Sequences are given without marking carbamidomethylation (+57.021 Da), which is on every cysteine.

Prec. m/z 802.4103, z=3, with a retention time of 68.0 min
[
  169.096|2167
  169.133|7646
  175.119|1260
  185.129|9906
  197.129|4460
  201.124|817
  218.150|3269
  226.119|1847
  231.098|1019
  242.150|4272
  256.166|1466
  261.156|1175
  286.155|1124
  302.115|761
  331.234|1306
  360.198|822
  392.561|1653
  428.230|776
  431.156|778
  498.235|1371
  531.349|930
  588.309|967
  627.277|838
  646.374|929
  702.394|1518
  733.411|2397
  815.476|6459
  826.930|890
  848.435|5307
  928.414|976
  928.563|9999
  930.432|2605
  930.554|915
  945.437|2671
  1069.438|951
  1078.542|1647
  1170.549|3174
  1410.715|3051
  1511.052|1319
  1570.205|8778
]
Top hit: ALAPVWDELGETFKN(deam)SDTVIAK
ID confidence: fairly confident, 90%
Alternatives: none found
Modified residues: deamidation on N15 | Formula: C109H169N25O36 | Calculated monoisotopic mass: 2404.2162 Da | Error: -3.0 ppm | Bonds covered: 10 of 21 | Precursor neutral mass: 2404.209 Da | Residues the ladder does not order: A1-L2, P4-D7, E8-L9, G10-K14, T18-V19, A21-K22
Peak labels: 218.150 y2, 331.234 y3, 531.349 y5, 646.374 y6, 733.411 y7, 848.435 y8, 1410.715 y13, 826.930 y15++, 185.129 b2, 256.166 b3, 201.124 y2-NH3, 431.156 int. WDE, 498.235 int. PVWD, 627.277 int. PVWDE

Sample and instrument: The specimen is from Schistosoma mansoni. Sample conditions: material: esophageal fragment; time: adult, 45 days after mouse infection. Proteins were proteolysed with trypsin.